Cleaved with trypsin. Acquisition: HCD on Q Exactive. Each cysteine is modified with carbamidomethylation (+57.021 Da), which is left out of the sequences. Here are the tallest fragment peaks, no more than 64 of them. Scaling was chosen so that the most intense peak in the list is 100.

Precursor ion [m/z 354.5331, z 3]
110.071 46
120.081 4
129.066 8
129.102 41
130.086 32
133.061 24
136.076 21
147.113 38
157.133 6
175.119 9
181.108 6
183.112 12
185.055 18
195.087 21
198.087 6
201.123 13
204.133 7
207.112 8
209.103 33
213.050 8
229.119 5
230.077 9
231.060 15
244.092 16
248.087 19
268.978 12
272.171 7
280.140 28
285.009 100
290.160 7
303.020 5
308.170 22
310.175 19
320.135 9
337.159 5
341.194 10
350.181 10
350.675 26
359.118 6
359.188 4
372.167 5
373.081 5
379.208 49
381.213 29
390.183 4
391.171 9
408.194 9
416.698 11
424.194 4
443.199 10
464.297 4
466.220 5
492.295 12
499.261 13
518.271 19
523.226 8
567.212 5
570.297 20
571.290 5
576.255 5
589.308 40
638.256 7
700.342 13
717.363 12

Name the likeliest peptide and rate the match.
HGIAIAGTHGK - 0.99

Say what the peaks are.
147.113 y1
204.133 y2
341.194 y3
499.261 y5
570.297 y6
195.087 b2
308.170 b3
379.208 b4
492.295 b5
129.102 y1-H2O
130.086 y1-NH3
290.160 b3-H2O
464.297 a5
110.071 imm(H)

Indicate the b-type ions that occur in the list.
b2, b3, b4 and b5.

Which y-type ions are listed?
y1, y2, y3, y5 and y6.